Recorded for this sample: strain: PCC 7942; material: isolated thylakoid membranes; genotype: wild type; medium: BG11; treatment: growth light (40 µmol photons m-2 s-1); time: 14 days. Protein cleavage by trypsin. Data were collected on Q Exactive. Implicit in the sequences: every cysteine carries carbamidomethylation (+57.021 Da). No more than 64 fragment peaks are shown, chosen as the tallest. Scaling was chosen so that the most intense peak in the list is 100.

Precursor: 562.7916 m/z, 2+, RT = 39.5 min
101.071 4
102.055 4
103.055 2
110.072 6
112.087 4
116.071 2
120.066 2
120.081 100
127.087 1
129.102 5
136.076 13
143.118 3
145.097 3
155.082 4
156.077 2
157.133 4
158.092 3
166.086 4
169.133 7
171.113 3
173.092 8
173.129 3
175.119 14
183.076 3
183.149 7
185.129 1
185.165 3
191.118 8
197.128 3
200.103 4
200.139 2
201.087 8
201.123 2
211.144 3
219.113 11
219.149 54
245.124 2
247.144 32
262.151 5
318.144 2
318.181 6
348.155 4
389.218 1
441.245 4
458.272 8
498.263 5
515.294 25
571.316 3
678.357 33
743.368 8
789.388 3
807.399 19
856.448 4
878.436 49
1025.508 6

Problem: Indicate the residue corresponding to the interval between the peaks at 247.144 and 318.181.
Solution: The gap equals 71.037 and corresponds to alanine (A), which has a residue mass of 71.037.

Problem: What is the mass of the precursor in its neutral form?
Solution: Subtract 1.00728 from the m/z and multiply the result by 2: 1123.569 Da.

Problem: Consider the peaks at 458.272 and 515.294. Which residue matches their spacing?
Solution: They sit 57.022 apart, and that matches glycine (G) (residue mass 57.021).

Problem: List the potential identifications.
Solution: VFAEYGPVSR
Confidence in the match: firm

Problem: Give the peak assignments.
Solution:
| m/z | ion |
|---|---|
| 102.055 | imm. E |
| 112.087 | imm. R-17 |
| 120.081 | imm. F |
| 127.087 | internal GP-28 |
| 136.076 | imm. Y |
| 155.082 | internal GP |
| 158.092 | y1-17 |
| 169.133 | internal PV-28 |
| 173.092 | internal AE-28 |
| 175.119 | y1 |
| 183.076 | internal AE-18 |
| 191.118 | internal FA-28 |
| 197.128 | internal PV |
| 201.087 | internal AE |
| 219.113 | internal FA |
| 219.149 | a2 |
| 245.124 | y2-17 |
| 247.144 | b2 |
| 262.151 | y2 |
| 318.144 | internal YGP |
| 318.181 | b3 |
| 348.155 | internal FAE |
| 441.245 | y4-17 |
| 458.272 | y4 |
| 498.263 | y5-17 |
| 515.294 | y5 |
| 678.357 | y6 |
| 789.388 | y7-18 |
| 807.399 | y7 |
| 878.436 | y8 |
| 1025.508 | y9 |

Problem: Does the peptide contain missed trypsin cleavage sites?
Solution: None.

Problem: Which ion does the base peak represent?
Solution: The signal at m/z 120.081 is annotated imm. F: the immonium ion of phenylalanine.

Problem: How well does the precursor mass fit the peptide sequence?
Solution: The error is +2.2 ppm relative to the theoretical m/z of 562.7904.

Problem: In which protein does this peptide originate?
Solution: RNA-binding region RNP-1 (Synpcc7942_1999, Q31LP0), residues 20 to 29 (shared; other genes: 1).